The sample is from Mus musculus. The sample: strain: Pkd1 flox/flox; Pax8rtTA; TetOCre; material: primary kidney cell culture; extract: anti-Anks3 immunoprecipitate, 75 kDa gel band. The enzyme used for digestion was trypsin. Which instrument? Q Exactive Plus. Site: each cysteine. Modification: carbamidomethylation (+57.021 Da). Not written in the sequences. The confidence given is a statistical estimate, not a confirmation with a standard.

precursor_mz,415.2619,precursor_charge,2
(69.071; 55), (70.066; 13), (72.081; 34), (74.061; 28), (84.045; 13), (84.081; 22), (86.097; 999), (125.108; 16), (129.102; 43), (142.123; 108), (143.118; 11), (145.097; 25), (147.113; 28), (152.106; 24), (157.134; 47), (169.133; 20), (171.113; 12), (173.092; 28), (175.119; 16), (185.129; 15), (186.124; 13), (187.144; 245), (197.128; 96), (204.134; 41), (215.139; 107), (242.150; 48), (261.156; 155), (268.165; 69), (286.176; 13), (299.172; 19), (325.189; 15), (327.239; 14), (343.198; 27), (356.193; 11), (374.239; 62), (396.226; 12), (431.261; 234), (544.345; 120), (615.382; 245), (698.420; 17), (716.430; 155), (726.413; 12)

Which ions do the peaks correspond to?
y1	147.113
y2	204.134
y3	261.156
y4	374.239
y5	431.261
y6	544.345
y7	615.382
y8	716.430
b2	215.139
b3	286.176
y1-H2O	129.102
y2-H2O	186.124
y8-H2O	698.420
b2-H2O	197.128
b3-H2O	268.165
a2	187.144
int(IG-CO)	143.118
int(TA-CO)	145.097
int(AI-CO)	157.134
int(IG)	171.113
int(TA)	173.092
int(AI)	185.129
int(AIG)	242.150
int(TAIG)	343.198
imm T	74.061
imm K-NH3	84.081
imm L/I	86.097

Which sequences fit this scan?
ITAIGLGGK
Certainty: 99%

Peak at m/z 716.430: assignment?
m/z 716.430 is due to y8, that is, the last 8 residues (TAIGLGGK), charge 1+.